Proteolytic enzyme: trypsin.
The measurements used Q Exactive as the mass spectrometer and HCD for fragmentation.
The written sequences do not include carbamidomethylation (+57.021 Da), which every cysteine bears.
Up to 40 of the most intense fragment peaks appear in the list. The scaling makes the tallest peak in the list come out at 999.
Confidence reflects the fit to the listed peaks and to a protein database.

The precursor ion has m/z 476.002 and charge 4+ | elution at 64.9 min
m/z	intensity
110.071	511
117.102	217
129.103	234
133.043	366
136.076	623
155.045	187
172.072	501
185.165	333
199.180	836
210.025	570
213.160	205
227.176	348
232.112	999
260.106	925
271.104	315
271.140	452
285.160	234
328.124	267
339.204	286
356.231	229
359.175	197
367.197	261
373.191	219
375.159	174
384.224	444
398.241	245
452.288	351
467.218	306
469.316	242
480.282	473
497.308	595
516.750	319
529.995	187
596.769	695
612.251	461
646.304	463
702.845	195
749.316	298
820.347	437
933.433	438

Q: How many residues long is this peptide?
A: Residues: 17.

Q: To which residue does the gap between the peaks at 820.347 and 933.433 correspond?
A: Spacing 113.086 -> leucine or isoleucine (L/I), residue mass 113.084.

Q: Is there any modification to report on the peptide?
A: No reportable modification.

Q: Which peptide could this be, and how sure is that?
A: LLGNVLVCVLAHHFGHD - 99%

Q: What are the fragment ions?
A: 110.071 is immonium H; 133.043 is immonium C(cam); 172.072 is int. GN; 185.165 is int. VL-CO; 199.180 is a2; 213.160 is int. VL; 227.176 is b2; 232.112 is int. VC-CO; 260.106 is int. VC; 271.104 is y2; 271.140 is int. GNV; 328.124 is y3; 359.175 is int. VCV; 373.191 is int. LVC; 375.159 is y6²⁺; 384.224 is int. LGNV; 398.241 is b4; 467.218 is y8²⁺; 469.316 is a5; 480.282 is b5-NH3; 497.308 is b5; 516.750 is y9²⁺; 596.769 is y10²⁺; 612.251 is y5; 646.304 is y11²⁺; 702.845 is y12²⁺; 749.316 is y6; 820.347 is y7; 933.433 is y8

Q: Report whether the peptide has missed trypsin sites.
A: No missed sites.

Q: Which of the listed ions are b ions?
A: b2, b4 and b5.

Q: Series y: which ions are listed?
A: y2, y3, y5, y6, y7, y8, y9, y10, y11 and y12.

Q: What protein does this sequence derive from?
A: Hemoglobin subunit beta-A/B (HBB, P07412), residues 105 to 121 (not unique: other genes encoding it, 1).